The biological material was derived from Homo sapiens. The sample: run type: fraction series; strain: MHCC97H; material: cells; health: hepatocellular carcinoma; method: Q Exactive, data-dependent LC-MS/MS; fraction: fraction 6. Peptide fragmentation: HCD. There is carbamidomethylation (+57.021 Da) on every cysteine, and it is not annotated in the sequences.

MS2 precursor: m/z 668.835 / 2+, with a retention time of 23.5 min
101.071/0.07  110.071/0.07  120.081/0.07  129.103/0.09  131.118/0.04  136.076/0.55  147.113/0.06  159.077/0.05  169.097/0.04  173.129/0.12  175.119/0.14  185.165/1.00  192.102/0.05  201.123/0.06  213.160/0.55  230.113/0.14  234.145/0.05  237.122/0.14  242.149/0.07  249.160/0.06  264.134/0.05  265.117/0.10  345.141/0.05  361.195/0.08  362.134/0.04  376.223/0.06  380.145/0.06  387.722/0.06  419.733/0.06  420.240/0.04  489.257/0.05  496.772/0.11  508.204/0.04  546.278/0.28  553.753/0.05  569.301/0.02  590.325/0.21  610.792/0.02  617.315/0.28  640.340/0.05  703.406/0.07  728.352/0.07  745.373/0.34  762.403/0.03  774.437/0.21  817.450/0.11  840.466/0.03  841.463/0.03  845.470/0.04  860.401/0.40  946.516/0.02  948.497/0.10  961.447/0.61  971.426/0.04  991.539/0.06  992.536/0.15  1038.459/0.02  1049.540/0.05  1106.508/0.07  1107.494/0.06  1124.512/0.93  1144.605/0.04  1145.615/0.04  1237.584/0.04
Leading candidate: VIYTDQAGQWR (0.99)
Modified residues: none | Chemical formula: C60H89N17O18 | Intensity explained: 70% | Source protein: MYG1 exonuclease (MYG1, Q9HB07) | Protein's organism: Homo sapiens
Fragment annotation:
101.071/0.07 [imm(Q)]  110.071/0.07 [n/a]  120.081/0.07 [n/a]  129.103/0.09 [n/a]  131.118/0.04 [n/a]  136.076/0.55 [imm(Y)]  147.113/0.06 [n/a]  159.077/0.05 [n/a]  169.097/0.04 [n/a]  173.129/0.12 [n/a]  175.119/0.14 [y1]  185.165/1.00 [a2]  192.102/0.05 [n/a]  201.123/0.06 [n/a]  213.160/0.55 [b2]  230.113/0.14 [n/a]  234.145/0.05 [n/a]  237.122/0.14 [internal YT-CO]  242.149/0.07 [n/a]  249.160/0.06 [n/a]  264.134/0.05 [n/a]  265.117/0.10 [internal YT]  345.141/0.05 [internal TDQ]  361.195/0.08 [y2]  362.134/0.04 [internal YTD-H2O]  376.223/0.06 [b3]  380.145/0.06 [internal YTD]  387.722/0.06 [n/a]  419.733/0.06 [n/a]  420.240/0.04 [n/a]  489.257/0.05 [y3]  496.772/0.11 [n/a]  508.204/0.04 [internal YTDQ]  546.278/0.28 [y4]  553.753/0.05 [y9-H2O^2+]  569.301/0.02 [n/a]  590.325/0.21 [n/a]  610.792/0.02 [y10-NH3^2+]  617.315/0.28 [y5]  640.340/0.05 [n/a]  703.406/0.07 [n/a]  728.352/0.07 [y6-NH3]  745.373/0.34 [y6]  762.403/0.03 [n/a]  774.437/0.21 [n/a]  817.450/0.11 [n/a]  840.466/0.03 [n/a]  841.463/0.03 [n/a]  845.470/0.04 [n/a]  860.401/0.40 [y7]  946.516/0.02 [n/a]  948.497/0.10 [n/a]  961.447/0.61 [y8]  971.426/0.04 [n/a]  991.539/0.06 [n/a]  992.536/0.15 [n/a]  1038.459/0.02 [n/a]  1049.540/0.05 [n/a]  1106.508/0.07 [y9-H2O]  1107.494/0.06 [y9-NH3]  1124.512/0.93 [y9]  1144.605/0.04 [n/a]  1145.615/0.04 [n/a]  1237.584/0.04 [y10]